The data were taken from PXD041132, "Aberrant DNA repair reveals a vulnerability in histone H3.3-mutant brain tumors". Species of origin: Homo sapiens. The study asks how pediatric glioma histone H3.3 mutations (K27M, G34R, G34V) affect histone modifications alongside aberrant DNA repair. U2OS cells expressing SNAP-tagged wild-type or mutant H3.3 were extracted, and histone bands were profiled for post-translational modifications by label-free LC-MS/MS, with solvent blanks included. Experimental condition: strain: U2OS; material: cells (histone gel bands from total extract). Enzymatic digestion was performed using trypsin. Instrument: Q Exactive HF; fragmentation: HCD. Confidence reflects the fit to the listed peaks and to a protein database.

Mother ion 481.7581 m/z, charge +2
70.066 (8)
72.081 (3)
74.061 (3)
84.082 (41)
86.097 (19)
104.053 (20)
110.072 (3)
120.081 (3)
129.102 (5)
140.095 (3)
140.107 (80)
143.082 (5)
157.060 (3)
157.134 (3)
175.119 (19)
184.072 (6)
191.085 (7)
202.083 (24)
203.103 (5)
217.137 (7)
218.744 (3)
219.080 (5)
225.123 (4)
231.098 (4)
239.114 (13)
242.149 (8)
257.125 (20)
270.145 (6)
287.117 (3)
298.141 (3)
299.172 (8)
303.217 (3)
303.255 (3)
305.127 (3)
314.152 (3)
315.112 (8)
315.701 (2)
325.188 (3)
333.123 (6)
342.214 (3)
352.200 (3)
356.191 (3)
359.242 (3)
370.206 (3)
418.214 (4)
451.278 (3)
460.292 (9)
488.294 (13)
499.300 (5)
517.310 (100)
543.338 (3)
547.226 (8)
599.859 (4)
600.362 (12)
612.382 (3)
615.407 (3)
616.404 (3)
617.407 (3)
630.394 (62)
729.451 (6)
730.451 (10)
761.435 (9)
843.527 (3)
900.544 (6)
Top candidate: GGSMLGTK[Propionyl]R (fairly confident)
Mods: propionylation on K8
Elemental formula: C39H71N13O13S
Calculated mass: 961.5015 Da
Error: +0.2 ppm
Bonds covered: 6 of 8
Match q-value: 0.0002
Stretches of unproven order: G1-S3
Peak annotations: 517.310 -> y4, 630.394 -> y5, 202.083 -> b3, 104.053 -> immonium M, 175.119 -> y1, 86.097 -> immonium L/I, 761.435 -> y6, 460.292 -> y3, 315.112 -> b4-H2O, 191.085 -> internal-SM-CO, 333.123 -> b4, 184.072 -> b3-H2O, 219.080 -> internal-SM, 499.300 -> y4-H2O, 612.382 -> y5-H2O, 74.061 -> immonium T, 359.242 -> y2, 342.214 -> y2-NH3, 305.127 -> a4, 315.701 -> y5²⁺